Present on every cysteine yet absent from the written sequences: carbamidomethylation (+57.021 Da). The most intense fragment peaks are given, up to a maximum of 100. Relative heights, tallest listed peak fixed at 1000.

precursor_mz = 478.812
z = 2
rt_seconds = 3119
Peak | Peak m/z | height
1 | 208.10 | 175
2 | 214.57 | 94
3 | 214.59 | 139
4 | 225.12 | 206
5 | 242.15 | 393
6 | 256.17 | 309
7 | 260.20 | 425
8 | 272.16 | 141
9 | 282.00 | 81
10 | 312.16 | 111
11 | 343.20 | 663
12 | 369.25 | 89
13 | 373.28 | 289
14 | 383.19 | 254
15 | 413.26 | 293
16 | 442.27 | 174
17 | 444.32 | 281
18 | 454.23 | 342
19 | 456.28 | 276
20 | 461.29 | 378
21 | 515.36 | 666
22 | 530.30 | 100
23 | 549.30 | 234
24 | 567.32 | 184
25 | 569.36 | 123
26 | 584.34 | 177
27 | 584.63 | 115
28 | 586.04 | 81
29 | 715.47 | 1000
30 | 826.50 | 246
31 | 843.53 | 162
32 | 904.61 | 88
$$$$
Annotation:
y_6: 715.47
y_5: 515.36
int. K[Lactyl]AA: 343.20
y_2: 260.20
b_2: 242.15
int. AAL: 256.17
y_3: 373.28
y_4: 444.32
int. K[Lactyl]AAL: 456.28
y_7-NH3: 826.50
b_2-NH3: 225.12
b_5-NH3: 567.32
b_5: 584.34
b_3: 442.27
y_7: 843.53
int. K[Lactyl]A: 272.16
Proposed peptides:
  LQK[Lactyl]AALLK (moderate)

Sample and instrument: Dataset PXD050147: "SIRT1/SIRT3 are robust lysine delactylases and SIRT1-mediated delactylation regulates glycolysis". Taxon: Homo sapiens. Sample details: strain: HepG2; material: cells; health: hepatoblastoma; genotype: SIRT1 knockout; extract: lysine lactylation peptide enrichment (pan anti-Kla). The digestion used trypsin. Acquired on Q Exactive HF with HCD.